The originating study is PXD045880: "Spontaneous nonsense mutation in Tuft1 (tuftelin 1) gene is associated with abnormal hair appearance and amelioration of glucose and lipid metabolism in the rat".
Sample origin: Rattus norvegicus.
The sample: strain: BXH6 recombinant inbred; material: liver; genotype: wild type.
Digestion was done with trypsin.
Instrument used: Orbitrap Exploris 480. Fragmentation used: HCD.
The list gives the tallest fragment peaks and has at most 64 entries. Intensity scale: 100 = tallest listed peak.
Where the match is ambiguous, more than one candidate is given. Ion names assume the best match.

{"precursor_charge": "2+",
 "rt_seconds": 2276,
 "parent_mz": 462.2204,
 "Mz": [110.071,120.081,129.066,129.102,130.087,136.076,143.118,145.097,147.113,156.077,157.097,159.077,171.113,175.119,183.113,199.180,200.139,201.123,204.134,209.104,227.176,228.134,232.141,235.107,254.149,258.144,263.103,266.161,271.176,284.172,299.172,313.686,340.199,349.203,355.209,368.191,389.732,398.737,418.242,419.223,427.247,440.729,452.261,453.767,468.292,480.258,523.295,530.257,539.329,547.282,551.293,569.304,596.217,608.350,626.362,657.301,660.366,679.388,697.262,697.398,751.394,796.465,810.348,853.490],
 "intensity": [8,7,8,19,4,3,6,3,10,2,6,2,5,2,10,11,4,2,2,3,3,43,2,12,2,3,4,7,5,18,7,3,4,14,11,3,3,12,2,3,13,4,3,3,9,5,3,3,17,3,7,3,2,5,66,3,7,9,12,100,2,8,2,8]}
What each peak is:
ion	m/z
y1+	147.113
y5+	596.217
y6+	697.262
y7+	810.348
b2+	227.176
y1-H2O+	129.102
y1-NH3+	130.087
y2-NH3+	258.144
a2+	199.180
Sequence: LLTGDC[Methylthio]QK (strong, 90%)
Chemical formula: C37H66N10O13S2 | Calculated monoisotopic mass: 922.4252 Da | Error: +1.1 ppm | Explained intensity: 12% | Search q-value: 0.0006 | Neutral mass: 922.426 Da